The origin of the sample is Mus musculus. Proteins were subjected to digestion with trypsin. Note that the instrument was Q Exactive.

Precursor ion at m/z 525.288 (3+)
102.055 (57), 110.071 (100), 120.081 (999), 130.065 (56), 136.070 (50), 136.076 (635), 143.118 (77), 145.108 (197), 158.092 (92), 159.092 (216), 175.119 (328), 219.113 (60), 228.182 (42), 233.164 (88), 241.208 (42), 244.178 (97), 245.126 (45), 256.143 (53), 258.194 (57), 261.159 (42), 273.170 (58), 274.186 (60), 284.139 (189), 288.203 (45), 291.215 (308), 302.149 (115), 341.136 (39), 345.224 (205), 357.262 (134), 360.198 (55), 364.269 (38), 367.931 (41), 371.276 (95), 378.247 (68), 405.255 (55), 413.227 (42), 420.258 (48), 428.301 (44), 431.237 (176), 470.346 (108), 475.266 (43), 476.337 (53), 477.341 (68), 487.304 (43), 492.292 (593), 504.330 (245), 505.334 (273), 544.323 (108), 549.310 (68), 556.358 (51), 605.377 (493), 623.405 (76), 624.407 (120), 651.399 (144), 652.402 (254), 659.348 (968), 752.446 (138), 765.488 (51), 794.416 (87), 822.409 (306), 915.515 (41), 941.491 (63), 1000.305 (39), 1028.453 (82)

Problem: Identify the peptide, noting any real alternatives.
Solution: [+144.1021]-QSALDYFLFAVR
How sure: 99%

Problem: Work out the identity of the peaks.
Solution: [(120.08, "F immonium"), (136.08, "Y immonium"), (145.11, "tag ion"), (158.09, "y_1-NH3"), (175.12, "y_1"), (219.11, "int. FA"), (233.16, "int. FL-CO"), (261.16, "int. FL"), (273.17, "b_1"), (274.19, "y_2"), (345.22, "y_3"), (360.20, "b_2"), (413.23, "b_3-H2O"), (431.24, "b_3"), (475.27, "y_4-NH3"), (492.29, "y_4"), (544.32, "b_4"), (605.38, "y_5"), (659.35, "b_5"), (752.45, "y_6"), (794.42, "a_6"), (822.41, "b_6"), (915.52, "y_7")]

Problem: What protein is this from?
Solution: Opioid growth factor receptor (Ogfr, Q99PG2), residues 241 to 252.

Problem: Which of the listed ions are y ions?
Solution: y1, y2, y3, y4, y5, y6 and y7.